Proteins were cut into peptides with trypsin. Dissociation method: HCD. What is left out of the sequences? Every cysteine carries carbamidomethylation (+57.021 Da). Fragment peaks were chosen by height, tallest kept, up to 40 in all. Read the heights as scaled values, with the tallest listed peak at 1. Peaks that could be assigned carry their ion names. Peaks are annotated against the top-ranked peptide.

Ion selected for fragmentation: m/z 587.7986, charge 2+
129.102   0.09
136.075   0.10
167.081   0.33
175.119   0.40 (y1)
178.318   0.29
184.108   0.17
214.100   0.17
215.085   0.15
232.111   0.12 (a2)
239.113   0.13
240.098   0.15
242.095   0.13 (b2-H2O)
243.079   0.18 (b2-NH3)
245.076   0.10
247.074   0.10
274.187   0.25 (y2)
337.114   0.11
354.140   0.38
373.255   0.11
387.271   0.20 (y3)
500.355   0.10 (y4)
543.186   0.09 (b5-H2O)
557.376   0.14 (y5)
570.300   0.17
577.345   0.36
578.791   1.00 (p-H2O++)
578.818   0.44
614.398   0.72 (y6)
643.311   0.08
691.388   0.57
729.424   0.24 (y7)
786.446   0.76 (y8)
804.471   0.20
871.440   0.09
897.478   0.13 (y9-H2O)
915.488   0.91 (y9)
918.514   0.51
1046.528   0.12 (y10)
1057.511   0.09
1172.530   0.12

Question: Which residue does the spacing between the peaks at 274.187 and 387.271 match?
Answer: Between the peaks lies a gap of 113.084, matching leucine or isoleucine (L/I), for which the residue mass is 113.084.

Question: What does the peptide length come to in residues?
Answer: Residue count: 11.

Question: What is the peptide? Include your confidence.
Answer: QMEGDGGLLVR
Confidence: 99%
Could also be: none in contention
Likely interfering peptide: QQNLNGFVVR (2+, m/z 587.82): y3 373.255, y5 577.345, y6 691.388, y7 804.471, y8 918.514